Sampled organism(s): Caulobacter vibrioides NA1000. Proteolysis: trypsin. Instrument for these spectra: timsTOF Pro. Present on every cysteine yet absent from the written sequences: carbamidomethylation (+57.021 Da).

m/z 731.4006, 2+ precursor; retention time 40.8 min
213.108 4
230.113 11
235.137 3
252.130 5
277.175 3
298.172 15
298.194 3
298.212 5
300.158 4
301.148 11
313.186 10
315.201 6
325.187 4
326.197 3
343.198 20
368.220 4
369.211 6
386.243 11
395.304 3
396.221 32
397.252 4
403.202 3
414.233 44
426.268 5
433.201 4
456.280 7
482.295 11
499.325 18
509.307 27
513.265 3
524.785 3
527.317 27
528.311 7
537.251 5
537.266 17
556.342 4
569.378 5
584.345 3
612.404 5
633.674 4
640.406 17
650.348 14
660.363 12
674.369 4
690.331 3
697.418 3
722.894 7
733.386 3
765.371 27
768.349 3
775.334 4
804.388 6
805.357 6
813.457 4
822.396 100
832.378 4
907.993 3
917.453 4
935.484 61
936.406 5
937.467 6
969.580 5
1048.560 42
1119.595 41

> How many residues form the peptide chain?
Residue count: 15.

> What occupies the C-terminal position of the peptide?
R, arginine.

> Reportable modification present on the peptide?
The answer is no.

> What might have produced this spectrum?
* TGALALIGDISSSTR (near certain, 99%)

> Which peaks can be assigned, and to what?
{"537.266": "y5", "650.348": "y6", "765.371": "y7", "822.396": "y8", "935.484": "y9", "1048.560": "y10", "524.785": "y10++", "1119.595": "y11", "230.113": "b3", "343.198": "b4", "414.233": "b5", "527.317": "b6", "640.406": "b7", "697.418": "b8", "433.201": "y4-NH3", "804.388": "y8-H2O", "805.357": "y8-NH3", "917.453": "y9-H2O", "325.187": "b4-H2O", "396.221": "b5-H2O", "509.307": "b6-H2O", "315.201": "a4", "386.243": "a5", "499.325": "a6", "612.404": "a7", "722.894": "precursor-NH3++", "298.212": "int. LAL", "313.186": "int. GALA"}

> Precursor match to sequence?
The calculated m/z is 731.3990, so the error is +2.2 ppm.

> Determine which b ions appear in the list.
b3, b4, b5, b6, b7 and b8.

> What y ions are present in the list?
y5, y6, y7, y8, y9, y10 and y11.